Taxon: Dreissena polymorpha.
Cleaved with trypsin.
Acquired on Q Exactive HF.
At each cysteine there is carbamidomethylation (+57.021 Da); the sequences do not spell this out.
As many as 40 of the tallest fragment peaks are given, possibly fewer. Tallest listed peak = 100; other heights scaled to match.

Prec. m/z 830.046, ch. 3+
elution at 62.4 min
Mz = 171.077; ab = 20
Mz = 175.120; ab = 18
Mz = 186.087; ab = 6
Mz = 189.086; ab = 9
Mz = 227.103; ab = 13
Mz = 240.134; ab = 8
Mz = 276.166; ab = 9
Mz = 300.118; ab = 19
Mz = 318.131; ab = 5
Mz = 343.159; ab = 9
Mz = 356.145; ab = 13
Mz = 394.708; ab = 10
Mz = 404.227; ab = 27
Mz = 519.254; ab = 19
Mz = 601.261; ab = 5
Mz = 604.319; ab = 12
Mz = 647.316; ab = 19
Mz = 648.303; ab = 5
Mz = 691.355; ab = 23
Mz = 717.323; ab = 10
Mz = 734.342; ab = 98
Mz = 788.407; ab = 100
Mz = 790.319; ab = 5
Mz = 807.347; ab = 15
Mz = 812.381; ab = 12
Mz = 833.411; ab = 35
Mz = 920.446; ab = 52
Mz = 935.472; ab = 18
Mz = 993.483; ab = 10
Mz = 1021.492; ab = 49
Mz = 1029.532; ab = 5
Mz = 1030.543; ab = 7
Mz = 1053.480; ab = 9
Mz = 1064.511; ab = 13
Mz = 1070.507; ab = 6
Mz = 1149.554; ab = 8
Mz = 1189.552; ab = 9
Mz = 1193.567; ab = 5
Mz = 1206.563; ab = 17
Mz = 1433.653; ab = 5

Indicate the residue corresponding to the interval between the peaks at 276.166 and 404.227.
That is a gap of 128.061, so it matches glutamine (Q) (residue mass 128.059).

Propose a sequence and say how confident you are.
STEFDNLMVSGTGQTSVSQDQTR (prob. 0.99)

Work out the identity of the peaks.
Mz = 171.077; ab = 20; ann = b2-18
Mz = 175.120; ab = 18; ann = y1
Mz = 186.087; ab = 6; ann = int GQ
Mz = 189.086; ab = 9; ann = b2
Mz = 227.103; ab = 13; ann = ?
Mz = 240.134; ab = 8; ann = ?
Mz = 276.166; ab = 9; ann = y2
Mz = 300.118; ab = 19; ann = b3-18
Mz = 318.131; ab = 5; ann = b3
Mz = 343.159; ab = 9; ann = ?
Mz = 356.145; ab = 13; ann = ?
Mz = 394.708; ab = 10; ann = ?
Mz = 404.227; ab = 27; ann = y3
Mz = 519.254; ab = 19; ann = y4
Mz = 601.261; ab = 5; ann = ?
Mz = 604.319; ab = 12; ann = ?
Mz = 647.316; ab = 19; ann = y5
Mz = 648.303; ab = 5; ann = ?
Mz = 691.355; ab = 23; ann = ?
Mz = 717.323; ab = 10; ann = y6-17
Mz = 734.342; ab = 98; ann = y6
Mz = 788.407; ab = 100; ann = ?
Mz = 790.319; ab = 5; ann = b7-17
Mz = 807.347; ab = 15; ann = b7
Mz = 812.381; ab = 12; ann = ?
Mz = 833.411; ab = 35; ann = y7
Mz = 920.446; ab = 52; ann = y8
Mz = 935.472; ab = 18; ann = ?
Mz = 993.483; ab = 10; ann = ?
Mz = 1021.492; ab = 49; ann = y9
Mz = 1029.532; ab = 5; ann = ?
Mz = 1030.543; ab = 7; ann = ?
Mz = 1053.480; ab = 9; ann = ?
Mz = 1064.511; ab = 13; ann = ?
Mz = 1070.507; ab = 6; ann = ?
Mz = 1149.554; ab = 8; ann = y10
Mz = 1189.552; ab = 9; ann = y11-17
Mz = 1193.567; ab = 5; ann = ?
Mz = 1206.563; ab = 17; ann = y11
Mz = 1433.653; ab = 5; ann = y14-18

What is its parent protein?
Uncharacterized protein (DPMN_036568, A0A9D4M9N4), residues 160 to 182.